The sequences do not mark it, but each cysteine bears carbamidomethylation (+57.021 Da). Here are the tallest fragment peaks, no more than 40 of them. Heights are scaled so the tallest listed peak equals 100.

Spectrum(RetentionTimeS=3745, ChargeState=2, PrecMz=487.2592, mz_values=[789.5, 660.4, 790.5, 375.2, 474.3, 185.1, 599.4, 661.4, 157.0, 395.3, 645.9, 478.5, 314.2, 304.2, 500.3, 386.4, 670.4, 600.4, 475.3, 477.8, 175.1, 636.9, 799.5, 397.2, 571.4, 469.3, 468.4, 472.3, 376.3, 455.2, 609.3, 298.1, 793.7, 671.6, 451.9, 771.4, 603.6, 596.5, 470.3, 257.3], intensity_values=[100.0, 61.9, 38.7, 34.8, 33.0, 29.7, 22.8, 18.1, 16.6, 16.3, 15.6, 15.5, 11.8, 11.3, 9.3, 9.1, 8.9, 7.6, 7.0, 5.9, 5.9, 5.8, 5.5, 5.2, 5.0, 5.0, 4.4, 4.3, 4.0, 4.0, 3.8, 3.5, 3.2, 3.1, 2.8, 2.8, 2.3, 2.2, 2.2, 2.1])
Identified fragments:
789.5  y6
660.4  y5
790.5  y6 iso1
375.2  y3
474.3  y4
185.1  b2
599.4  b5
661.4  y5 iso1
157.0  a2 or y1-H2O
395.3  y6 2+
478.5  precursor-H2O 2+
314.2  b3
304.2  y2
500.3  b4
386.4  y6-H2O 2+
670.4  b6
600.4  b5 iso1
475.3  y4 iso1
175.1  y1
799.5  b7
571.4  a5
472.3  a4
376.3  y3 iso1
451.9  y7 2+
Sequence: AIEWVAER (prob. 99%)
PTMs: none
Chemical formula: C44H68N12O13
Calculated mass: 972.5029 Da
Error: +1.0 ppm
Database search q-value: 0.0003
Protein: 1,4-dihydroxy-2-naphthoyl-CoA synthase (menB, A0A7V9Z4J4)
Location: 2-9
Order not shown by the fragments: none

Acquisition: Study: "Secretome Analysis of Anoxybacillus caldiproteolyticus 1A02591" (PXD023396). Sample species: Thermaerobacillus caldiproteolyticus. Secreted proteases of a thermophilic deep-sea hydrothermal vent bacterium were surveyed to understand its role in organic nitrogen degradation. The strain was grown in casein medium and the culture supernatant proteome was analysed in a single run. Sample details: strain: 1A02591; material: culture supernatant (secretome); medium: casein medium (0.3% casein, 0.2% yeast extract, artificial seawater, pH 7.5); time: 12 h growth at 55°C; extract: TCA/acetone precipitated proteins, trypsin digest; genome: JAEILW000000000. Protease for the digest: trypsin. The instrument was LTQ Orbitrap Elite, and the fragmentation method was CID. Fragments were measured at unit resolution, so match them within 0.5 m/z.